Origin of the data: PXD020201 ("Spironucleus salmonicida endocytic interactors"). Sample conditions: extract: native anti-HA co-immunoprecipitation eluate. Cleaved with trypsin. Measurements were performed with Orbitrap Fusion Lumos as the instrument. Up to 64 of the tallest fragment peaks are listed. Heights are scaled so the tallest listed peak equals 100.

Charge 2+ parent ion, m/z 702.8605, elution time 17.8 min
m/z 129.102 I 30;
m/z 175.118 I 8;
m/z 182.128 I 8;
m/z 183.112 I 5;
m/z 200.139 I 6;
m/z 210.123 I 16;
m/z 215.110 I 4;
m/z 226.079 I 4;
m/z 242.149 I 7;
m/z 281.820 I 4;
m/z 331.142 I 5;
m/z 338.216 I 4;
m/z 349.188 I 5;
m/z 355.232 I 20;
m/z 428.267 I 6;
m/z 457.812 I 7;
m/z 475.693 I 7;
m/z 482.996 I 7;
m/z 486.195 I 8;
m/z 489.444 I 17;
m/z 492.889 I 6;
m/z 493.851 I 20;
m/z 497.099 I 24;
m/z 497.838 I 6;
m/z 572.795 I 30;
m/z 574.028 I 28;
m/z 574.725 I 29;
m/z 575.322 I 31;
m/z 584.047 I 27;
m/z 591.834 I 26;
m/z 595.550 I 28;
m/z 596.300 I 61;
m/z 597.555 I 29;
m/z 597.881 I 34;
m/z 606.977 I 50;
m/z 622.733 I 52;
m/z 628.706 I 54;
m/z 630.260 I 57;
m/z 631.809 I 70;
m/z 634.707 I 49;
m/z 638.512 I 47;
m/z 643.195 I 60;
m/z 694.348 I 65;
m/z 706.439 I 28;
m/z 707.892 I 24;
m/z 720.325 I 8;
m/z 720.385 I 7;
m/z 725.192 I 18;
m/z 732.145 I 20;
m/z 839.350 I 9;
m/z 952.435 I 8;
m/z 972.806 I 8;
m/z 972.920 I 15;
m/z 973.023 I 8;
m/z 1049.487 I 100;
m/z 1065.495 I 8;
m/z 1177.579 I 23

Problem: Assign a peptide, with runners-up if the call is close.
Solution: QVKPLQDEYER
Estimated confidence: very strong, 99%
Other possibilities: none in contention

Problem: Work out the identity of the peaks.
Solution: 175.118 y1, 200.139 a2, 210.123 b2-18, 338.216 b3-18, 694.348 precursor-17^2+, 839.350 y6, 952.435 y7, 1049.487 y8, 1177.579 y9

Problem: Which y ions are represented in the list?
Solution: y1, y6, y7, y8 and y9.

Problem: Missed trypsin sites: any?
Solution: The peptide contains none.

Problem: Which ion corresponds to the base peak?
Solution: It is y8 at m/z 1049.487: the last 8 residues (PLQDEYER), charge 1+.

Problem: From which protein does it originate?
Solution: Dynein heavy chain (SS50377_14661, V6LX80), residues 3789 to 3799.